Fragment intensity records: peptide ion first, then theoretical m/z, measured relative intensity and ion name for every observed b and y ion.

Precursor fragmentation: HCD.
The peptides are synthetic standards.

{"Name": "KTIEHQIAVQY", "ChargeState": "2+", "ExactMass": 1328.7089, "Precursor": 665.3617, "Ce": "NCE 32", "peakList": [[182.081, 21.4, "y1"], [310.140, 40.7, "y2"], [343.234, 4.1, "b3"], [369.201, 26.8, "b6^2+"], [409.208, 4.7, "y3"], [425.743, 24.4, "b7^2+"], [461.261, 100.0, "b8^2+"], [472.277, 3.3, "b4"], [510.795, 43.4, "b9^2+"], [574.825, 16.8, "b10^2+"], [609.336, 20.0, "b5"], [721.388, 4.2, "y6"], [737.394, 25.6, "b6"], [850.478, 29.9, "b7"], [858.447, 2.9, "y7"], [921.515, 59.2, "b8"], [1020.584, 75.3, "b9"], [1148.642, 5.2, "b10"]]}

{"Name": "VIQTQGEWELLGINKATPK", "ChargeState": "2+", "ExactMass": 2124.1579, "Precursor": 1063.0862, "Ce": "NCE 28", "peakList": [[147.113, 16.4, "y1"], [244.166, 100.0, "y2"], [341.218, 58.3, "b3"], [345.213, 23.1, "y3"], [416.250, 15.7, "y4"], [658.388, 38.9, "y6"], [828.494, 94.6, "y8"], [892.981, 40.9, "y16^2+"], [941.578, 36.3, "y9"], [957.010, 41.5, "y17^2+"], [1013.552, 15.6, "y18^2+"], [1183.704, 48.5, "y11"], [1184.595, 18.8, "b10"], [1369.784, 80.7, "y12"], [1498.826, 18.2, "y13"], [1555.848, 59.1, "y14"], [1683.906, 20.4, "y15"], [1882.007, 35.4, "b17"]]}

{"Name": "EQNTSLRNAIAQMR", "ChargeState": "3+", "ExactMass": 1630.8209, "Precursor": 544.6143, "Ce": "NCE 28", "peakList": [[175.119, 12.8, "y1"], [253.131, 3.0, "y4^2+"], [258.108, 6.2, "b2"], [309.673, 2.7, "y5^2+"], [434.218, 8.2, "y3"], [480.264, 15.7, "y8^2+"], [505.255, 62.5, "y4"], [536.806, 23.9, "y9^2+"], [580.322, 65.4, "y10^2+"], [618.339, 24.6, "y5"], [630.846, 42.9, "y11^2+"], [687.867, 100.0, "y12^2+"], [689.376, 5.7, "y6"], [751.896, 6.2, "y13^2+"], [803.419, 4.1, "y7"]]}

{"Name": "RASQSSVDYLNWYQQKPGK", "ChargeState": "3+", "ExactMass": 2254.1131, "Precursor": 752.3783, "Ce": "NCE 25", "peakList": [[147.113, 11.7, "y1"], [204.134, 11.8, "y2"], [301.187, 100.0, "y3"], [416.201, 11.3, "b8^2+"], [424.735, 9.4, "y7^2+"], [429.282, 19.2, "y4"], [497.733, 17.4, "b9^2+"], [517.775, 16.4, "y8^2+"], [554.275, 16.2, "b10^2+"], [557.341, 19.7, "y5"], [574.796, 17.8, "y9^2+"], [611.297, 10.1, "b11^2+"], [617.300, 10.3, "b6"], [631.338, 8.8, "y10^2+"], [704.336, 26.4, "b12^2+"], [712.870, 14.8, "y11^2+"], [716.369, 18.2, "b7"], [831.396, 72.8, "b8"], [848.462, 56.7, "y7"], [913.926, 8.8, "b15^2+"], [994.459, 53.5, "b9"], [1034.542, 20.1, "y8"], [1107.543, 32.6, "b10"], [1148.585, 24.3, "y9"], [1221.586, 44.4, "b11"], [1407.665, 8.2, "b12"]]}

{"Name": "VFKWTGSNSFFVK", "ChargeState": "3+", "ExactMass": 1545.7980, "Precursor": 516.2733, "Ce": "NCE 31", "peakList": [[147.113, 65.2, "y1"], [197.128, 4.4, "y3^2+"], [246.181, 42.7, "y2"], [247.144, 26.7, "b2"], [270.663, 3.7, "y4^2+"], [314.179, 3.8, "y5^2+"], [371.200, 5.2, "y6^2+"], [375.239, 4.3, "b3"], [393.250, 42.5, "y3"], [504.251, 3.0, "b9^2+"], [540.318, 38.6, "y4"], [561.318, 10.1, "b4"], [586.790, 5.5, "y10^2+"], [627.350, 67.7, "y5"], [650.838, 100.0, "y11^2+"], [662.366, 8.6, "b5"], [719.388, 11.7, "b6"], [724.372, 76.4, "y12^2+"], [741.393, 42.9, "y6"], [806.420, 10.0, "b7"], [828.425, 21.5, "y7"], [885.446, 53.6, "y8"], [920.462, 3.4, "b8"], [986.494, 62.9, "y9"], [1007.495, 4.4, "b9"], [1154.563, 19.1, "b10"], [1172.573, 82.5, "y10"]]}

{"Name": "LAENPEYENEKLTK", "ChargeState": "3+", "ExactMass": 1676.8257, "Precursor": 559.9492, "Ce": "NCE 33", "peakList": [[147.113, 9.4, "y1"], [185.128, 38.7, "b2"], [248.160, 15.5, "y2"], [314.171, 6.6, "b3"], [361.245, 7.9, "y3"], [366.716, 0.6, "y6^2+"], [428.214, 5.5, "b4"], [431.237, 1.3, "y7^2+"], [489.340, 8.0, "y4"], [512.769, 5.9, "y8^2+"], [525.267, 1.4, "b5"], [577.290, 4.3, "y9^2+"], [618.382, 3.7, "y5"], [625.817, 100.0, "y10^2+"], [654.309, 2.2, "b6"], [682.838, 18.3, "y11^2+"], [732.425, 12.0, "y6"], [747.360, 7.5, "y12^2+"], [782.878, 10.5, "y13^2+"], [861.468, 15.5, "y7"], [1024.531, 29.7, "y8"], [1153.573, 9.1, "y9"], [1250.626, 19.8, "y10"], [1364.669, 0.7, "y11"]]}

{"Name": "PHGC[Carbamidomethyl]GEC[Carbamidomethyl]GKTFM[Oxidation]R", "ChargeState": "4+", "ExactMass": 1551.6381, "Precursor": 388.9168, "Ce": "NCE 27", "peakList": [[175.119, 15.8, "y1"], [226.589, 8.5, "b4^2+"], [235.115, 51.0, "y3^2+"], [235.119, 51.0, "b2"], [292.140, 12.7, "b3"], [305.811, 10.0, "y7^3+"], [319.621, 12.8, "b6^2+"], [322.154, 5.9, "y2"], [349.686, 8.3, "y5^2+"], [378.197, 42.1, "y6^2+"], [452.171, 12.7, "b4"], [458.212, 100.0, "y7^2+"], [469.223, 11.2, "y3"], [509.193, 47.1, "b5"], [522.734, 3.9, "y8^2+"], [551.244, 15.7, "y9^2+"], [570.270, 43.5, "y4"], [638.235, 14.8, "b6"], [698.365, 6.0, "y5"], [755.387, 5.4, "y6"]]}

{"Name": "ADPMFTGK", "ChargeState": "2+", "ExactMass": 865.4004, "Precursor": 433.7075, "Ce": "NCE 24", "peakList": [[147.113, 1.0, "y1"], [187.071, 14.1, "b2"], [204.134, 1.4, "y2"], [284.124, 0.3, "b3"], [305.182, 3.0, "y3"], [340.675, 100.0, "y6^2+"], [398.189, 2.2, "y7^2+"], [452.250, 9.6, "y4"], [583.291, 8.7, "y5"], [680.344, 37.1, "y6"], [795.371, 1.0, "y7"]]}

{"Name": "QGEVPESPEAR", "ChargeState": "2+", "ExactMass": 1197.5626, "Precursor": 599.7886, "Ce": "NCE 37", "peakList": [[175.119, 6.8, "y1"], [186.087, 11.0, "b2"], [246.156, 16.0, "y2"], [280.145, 0.1, "y5^2+"], [315.130, 32.0, "b3"], [375.199, 0.6, "y3"], [393.193, 8.9, "y7^2+"], [414.198, 1.4, "b4"], [442.727, 0.2, "y8^2+"], [472.251, 9.3, "y4"], [559.283, 28.8, "y5"], [688.326, 9.0, "y6"], [785.379, 100.0, "y7"], [884.447, 10.5, "y8"], [1013.490, 3.9, "y9"], [1070.511, 3.8, "y10"]]}

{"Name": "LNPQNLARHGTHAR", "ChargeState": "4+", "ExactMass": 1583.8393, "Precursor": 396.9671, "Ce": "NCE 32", "peakList": [[175.119, 28.6, "y1"], [228.134, 20.4, "b2"], [246.156, 6.4, "y2"], [271.146, 3.1, "y5^2+"], [339.675, 3.5, "y6^2+"], [340.193, 19.1, "y9^3+"], [378.208, 4.9, "y10^3+"], [383.215, 15.7, "y3"], [417.726, 4.2, "y7^2+"], [447.237, 9.8, "b12^3+"], [453.244, 100.0, "y8^2+"], [453.245, 100.0, "y12^3+"], [453.246, 100.0, "b4"], [484.263, 5.1, "y4"], [491.259, 5.8, "y13^3+"], [509.786, 17.0, "y9^2+"], [541.284, 8.1, "y5"], [566.808, 91.9, "y10^2+"], [630.837, 89.5, "y11^2+"], [678.343, 6.8, "y6"], [679.363, 5.0, "y12^2+"]]}

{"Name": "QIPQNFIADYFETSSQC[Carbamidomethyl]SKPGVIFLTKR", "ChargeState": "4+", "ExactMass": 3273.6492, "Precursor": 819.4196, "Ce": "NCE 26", "peakList": [[175.119, 11.3, "y1"], [242.150, 49.6, "b2"], [303.214, 2.9, "y2"], [332.711, 4.5, "y5^2+"], [389.253, 3.5, "y6^2+"], [515.824, 9.3, "y9^2+"], [517.346, 6.4, "y4"], [569.979, 5.4, "y15^3+"], [579.872, 3.1, "y10^2+"], [581.304, 9.7, "b5"], [603.661, 7.0, "y16^3+"], [623.388, 4.9, "y11^2+"], [664.414, 12.4, "y5"], [695.698, 10.2, "y18^3+"], [703.403, 17.7, "y12^2+"], [728.373, 20.9, "b6"], [750.053, 5.5, "y19^3+"], [767.432, 16.9, "y13^2+"], [777.498, 8.3, "y6"], [788.395, 7.8, "y20^3+"], [810.948, 51.9, "y14^2+"], [812.074, 5.5, "y21^3+"], [841.457, 10.1, "b7"], [849.769, 4.7, "y22^3+"], [854.464, 71.7, "y15^2+"], [898.791, 4.8, "y23^3+"], [904.988, 92.0, "y16^2+"], [912.494, 3.9, "b8"], [936.806, 4.9, "y24^3+"], [969.509, 83.6, "y17^2+"], [1011.843, 100.0, "y26^3+"], [1027.521, 24.9, "b9"], [1030.641, 34.4, "y9"], [1043.043, 60.7, "y18^2+"], [1124.575, 21.4, "y19^2+"], [1182.089, 19.1, "y20^2+"], [1190.584, 7.6, "b10"], [1217.607, 33.9, "y21^2+"], [1274.149, 12.5, "y22^2+"], [1404.705, 10.0, "y24^2+"]]}

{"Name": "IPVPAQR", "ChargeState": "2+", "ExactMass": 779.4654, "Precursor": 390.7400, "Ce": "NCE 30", "peakList": [[175.119, 5.2, "y1"], [211.144, 15.9, "b2"], [236.137, 15.8, "y4^2+"], [285.672, 1.3, "y5^2+"], [303.178, 1.1, "y2"], [310.213, 2.4, "b3"], [334.198, 9.8, "y6^2+"], [374.215, 1.9, "y3"], [471.267, 100.0, "y4"], [570.336, 16.9, "y5"], [667.389, 26.4, "y6"]]}

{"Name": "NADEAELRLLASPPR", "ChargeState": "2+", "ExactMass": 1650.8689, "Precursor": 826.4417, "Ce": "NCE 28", "peakList": [[175.119, 3.2, "y1"], [186.087, 4.0, "b2"], [272.172, 1.5, "y2"], [369.224, 17.2, "y3"], [430.157, 1.4, "b4"], [456.257, 7.7, "y4"], [511.827, 26.8, "y9^2+"], [527.294, 3.9, "y5"], [576.348, 1.7, "y10^2+"], [611.867, 23.3, "y11^2+"], [630.237, 2.3, "b6"], [640.378, 4.8, "y6"], [676.388, 100.0, "y12^2+"], [733.902, 13.6, "y13^2+"], [753.462, 6.0, "y7"], [769.420, 1.6, "y14^2+"], [899.422, 3.4, "b8"], [1022.647, 1.7, "y9"], [1125.590, 3.8, "b10"], [1196.627, 4.5, "b11"], [1283.659, 14.5, "b12"]]}

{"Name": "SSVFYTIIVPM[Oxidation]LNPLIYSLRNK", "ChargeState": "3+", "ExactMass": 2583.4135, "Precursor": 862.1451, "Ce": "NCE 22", "peakList": [[274.140, 3.3, "b3"], [421.208, 3.9, "b4"], [584.271, 8.9, "b5"], [685.319, 4.9, "b6"], [787.940, 82.9, "y13^2+"], [798.403, 12.4, "b7"], [837.474, 54.5, "y14^2+"], [894.016, 100.0, "y15^2+"], [911.487, 10.1, "b8"], [950.558, 31.4, "y16^2+"], [1001.082, 47.2, "y17^2+"], [1010.556, 7.0, "b9"], [1082.614, 24.8, "y18^2+"], [1156.148, 5.0, "y19^2+"], [1574.872, 2.4, "y13"]]}